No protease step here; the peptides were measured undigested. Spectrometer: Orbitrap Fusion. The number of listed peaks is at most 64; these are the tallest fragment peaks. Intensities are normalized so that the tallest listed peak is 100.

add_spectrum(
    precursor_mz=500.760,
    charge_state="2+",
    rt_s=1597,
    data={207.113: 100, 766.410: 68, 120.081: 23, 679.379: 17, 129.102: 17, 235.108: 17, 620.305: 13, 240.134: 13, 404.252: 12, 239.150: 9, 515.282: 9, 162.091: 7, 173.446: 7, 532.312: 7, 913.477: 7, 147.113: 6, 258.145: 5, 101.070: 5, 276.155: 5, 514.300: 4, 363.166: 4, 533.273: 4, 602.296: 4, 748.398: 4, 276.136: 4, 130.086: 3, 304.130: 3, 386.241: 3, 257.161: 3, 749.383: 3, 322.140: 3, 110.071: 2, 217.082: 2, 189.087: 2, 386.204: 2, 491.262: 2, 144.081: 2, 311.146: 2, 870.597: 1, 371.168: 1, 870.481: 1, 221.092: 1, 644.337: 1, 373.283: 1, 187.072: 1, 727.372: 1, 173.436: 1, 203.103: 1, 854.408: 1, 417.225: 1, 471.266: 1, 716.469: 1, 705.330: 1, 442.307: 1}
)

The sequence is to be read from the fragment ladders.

Neutral precursor mass: 999.505 Da, from m/z 500.760 at charge 2+.

y ladder (C-terminus first), start = water + proton (19.018):
y1 147.113: +128.095 = K
y2 276.155: +129.042 = E
y3 404.252: +128.097 = K
y4 532.312: +128.060 = Q
y5 679.379: +147.067 = F
y6 766.410: +87.031 = S
y7 913.477: +147.067 = F
Going from the last y ion to the whole peptide (MH+): 87.04 = S

Reading the b ions from the N-terminus, with a proton (1.007) as the start:
b2 235.108: +234.101 = tentatively A + Y, or F + S, or H + P, order unknown
b3 322.140: +87.032 = S
b(n) 854.408: +532.268 = an unassigned stretch
From the final b ion to the whole peptide (MH+ minus water): 128.09 = K

Answer: the peptide is SFSFQKEK, with calculated mass 999.503 Da.

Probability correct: 0.99
Peak labels: [(207.113, "a2"), (766.410, "y6"), (120.081, "F immonium"), (679.379, "y5"), (129.102, "y1-H2O"), (235.108, "b2"), (404.252, "y3"), (515.282, "y4-NH3"), (532.312, "y4"), (913.477, "y7"), (147.113, "y1"), (258.145, "y2-H2O"), (101.070, "Q immonium"), (276.155, "y2"), (514.300, "y4-H2O"), (363.166, "internal SFQ"), (533.273, "internal FQKE"), (748.398, "y6-H2O"), (276.136, "internal FQ"), (130.086, "y1-NH3"), (304.130, "b3-H2O"), (386.241, "y3-H2O"), (257.161, "internal QK"), (749.383, "y6-NH3"), (322.140, "b3"), (386.204, "internal QKE"), (491.262, "internal SFQK"), (854.408, "b7")]